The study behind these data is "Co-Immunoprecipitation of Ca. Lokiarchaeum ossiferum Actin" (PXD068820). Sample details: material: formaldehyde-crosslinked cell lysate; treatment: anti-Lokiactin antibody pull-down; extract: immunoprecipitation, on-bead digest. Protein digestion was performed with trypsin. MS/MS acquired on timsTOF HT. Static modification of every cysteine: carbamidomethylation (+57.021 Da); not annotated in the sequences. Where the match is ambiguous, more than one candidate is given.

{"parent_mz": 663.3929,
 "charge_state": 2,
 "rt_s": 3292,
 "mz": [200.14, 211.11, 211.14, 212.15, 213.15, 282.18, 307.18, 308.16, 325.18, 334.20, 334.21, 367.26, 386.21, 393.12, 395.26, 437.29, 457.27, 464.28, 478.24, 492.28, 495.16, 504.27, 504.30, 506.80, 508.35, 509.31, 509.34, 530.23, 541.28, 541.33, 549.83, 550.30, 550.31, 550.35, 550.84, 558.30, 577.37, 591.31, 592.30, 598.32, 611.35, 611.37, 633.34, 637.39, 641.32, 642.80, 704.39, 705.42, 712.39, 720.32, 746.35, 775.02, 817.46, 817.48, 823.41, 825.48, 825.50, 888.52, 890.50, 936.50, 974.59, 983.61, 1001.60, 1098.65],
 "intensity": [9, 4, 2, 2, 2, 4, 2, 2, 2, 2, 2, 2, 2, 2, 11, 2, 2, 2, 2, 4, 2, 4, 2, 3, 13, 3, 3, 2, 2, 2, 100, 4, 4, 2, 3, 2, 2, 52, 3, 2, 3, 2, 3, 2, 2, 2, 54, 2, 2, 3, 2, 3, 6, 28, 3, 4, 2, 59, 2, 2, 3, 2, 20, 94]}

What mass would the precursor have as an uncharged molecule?
The neutral mass is 1324.771 Da, from (m/z − 1.00728) × 2.

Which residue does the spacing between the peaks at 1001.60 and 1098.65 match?
They sit 97.05 apart, and that matches proline (P) (residue mass 97.05).

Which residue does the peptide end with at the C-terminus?
Arginine, R.

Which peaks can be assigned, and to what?
mz,ion
504.27,y4
591.31,y5 +S
704.39,y6 +L
817.48,y7 +L
888.52,y8 +A
1001.60,y9 +L
1098.65,y10 +P
549.83,y10(2+)
509.31,b5
386.21,y3-NH3
211.11,b2-NH3
308.16,b3-NH3
492.28,b5-NH3
200.14,a2
282.18,internal PLA
395.26,internal IPLA
508.35,internal PLALL

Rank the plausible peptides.
NIPLALLSTEVR
How sure: confident, 99%
Not ruled out: n/a

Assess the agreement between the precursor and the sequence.
The theoretical m/z is 663.3930, which gives an error of -0.2 ppm.

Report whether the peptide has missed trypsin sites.
No.

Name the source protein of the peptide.
threonine--tRNA ligase (NEF87_001418, A0ABY6HNP2), residues 181 to 192.